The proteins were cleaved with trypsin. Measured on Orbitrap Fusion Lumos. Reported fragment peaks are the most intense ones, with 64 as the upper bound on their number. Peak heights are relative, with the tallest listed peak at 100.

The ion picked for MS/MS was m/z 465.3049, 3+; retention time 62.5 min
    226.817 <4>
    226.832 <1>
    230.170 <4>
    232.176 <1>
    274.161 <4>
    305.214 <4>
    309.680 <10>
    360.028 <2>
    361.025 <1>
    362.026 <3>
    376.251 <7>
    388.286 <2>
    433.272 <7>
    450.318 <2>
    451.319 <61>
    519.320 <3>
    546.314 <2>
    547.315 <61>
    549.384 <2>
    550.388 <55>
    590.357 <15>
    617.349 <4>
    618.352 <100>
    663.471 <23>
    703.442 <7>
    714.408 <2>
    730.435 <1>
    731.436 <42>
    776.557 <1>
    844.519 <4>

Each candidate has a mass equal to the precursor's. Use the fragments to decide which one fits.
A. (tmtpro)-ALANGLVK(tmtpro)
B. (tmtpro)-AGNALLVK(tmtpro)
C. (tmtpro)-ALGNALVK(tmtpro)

B; (tmtpro)-AGNALLVK(tmtpro).

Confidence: 99%
Explained peaks:
mz,ion
451.319,y1
550.388,y2
663.471,y3
776.557,y4
376.251,b1
433.272,b2
547.315,b3
618.352,b4
731.436,b5
844.519,b6
714.408,b5-NH3
519.320,a3
590.357,a4
703.442,a5
305.214,tag ion